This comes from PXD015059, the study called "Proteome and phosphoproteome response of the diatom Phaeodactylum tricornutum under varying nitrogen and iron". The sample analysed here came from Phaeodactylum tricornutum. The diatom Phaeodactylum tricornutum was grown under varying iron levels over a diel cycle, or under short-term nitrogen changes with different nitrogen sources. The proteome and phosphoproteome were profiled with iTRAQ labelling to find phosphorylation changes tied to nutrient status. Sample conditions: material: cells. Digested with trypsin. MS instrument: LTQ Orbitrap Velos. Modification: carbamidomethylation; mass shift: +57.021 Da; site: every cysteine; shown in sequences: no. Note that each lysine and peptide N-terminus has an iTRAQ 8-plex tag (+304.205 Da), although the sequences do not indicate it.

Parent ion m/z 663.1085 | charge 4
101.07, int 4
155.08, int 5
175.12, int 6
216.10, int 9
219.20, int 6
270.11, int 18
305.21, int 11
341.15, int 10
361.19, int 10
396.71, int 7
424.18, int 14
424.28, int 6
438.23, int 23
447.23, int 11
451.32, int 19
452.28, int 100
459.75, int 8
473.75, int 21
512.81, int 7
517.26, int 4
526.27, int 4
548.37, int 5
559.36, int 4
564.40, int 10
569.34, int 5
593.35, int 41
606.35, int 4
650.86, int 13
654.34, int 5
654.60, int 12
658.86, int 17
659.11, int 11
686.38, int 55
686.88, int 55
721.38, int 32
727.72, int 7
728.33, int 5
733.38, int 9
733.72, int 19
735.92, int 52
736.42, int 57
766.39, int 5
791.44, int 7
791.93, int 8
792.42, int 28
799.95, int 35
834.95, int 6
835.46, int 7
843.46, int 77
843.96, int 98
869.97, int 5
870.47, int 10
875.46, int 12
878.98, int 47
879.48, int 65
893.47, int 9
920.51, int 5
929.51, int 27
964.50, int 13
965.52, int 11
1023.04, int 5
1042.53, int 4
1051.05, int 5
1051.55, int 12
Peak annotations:
  175.12 y1
  559.36 y5
  593.35 y10++
  650.86 y11++
  686.38 y12++
  735.92 y13++
  799.95 y14++
  843.46 y15++
  878.98 y16++
  929.51 y17++
  1051.05 y20++
  733.38 y21+++
  452.28 b1
  606.35 b3
  721.38 b4
  792.42 b5
  893.47 b6
  964.50 b7
  1051.55 b8
  791.44 y14-NH3++
  834.95 y15-NH3++
  869.97 y16-H2O++
  870.47 y16-NH3++
  920.51 y17-H2O++
  1042.53 y20-NH3++
  875.46 b6-H2O
  658.86 p-NH3++++
  155.08 internal PG
  216.10 internal SQ
  270.11 internal PGD
  341.15 internal PGDA
  101.07 immonium Q
  305.21 whole tag
  659.11 p-NH3++++ isotope
  686.88 y12++ isotope
  733.72 y21+++ isotope
  736.42 y13++ isotope
  791.93 y14-NH3++ isotope
  835.46 y15-NH3++ isotope
  843.96 y15++ isotope
  879.48 y16++ isotope
Interpretation: FPGDATASQVADLREEVTAIVR (prob. 99%)
PTMs: only the fixed ones
Elemental formula: C108[13C]7H189N32[15N]O38
Explained intensity: 83%
Backbone bonds with an ion: 14 of 21
From protein: Uncharacterized protein (PHATRDRAFT_4014, B7GB46)
Organism: Phaeodactylum tricornutum
Order not shown by the fragments: L13-V17, T18-V21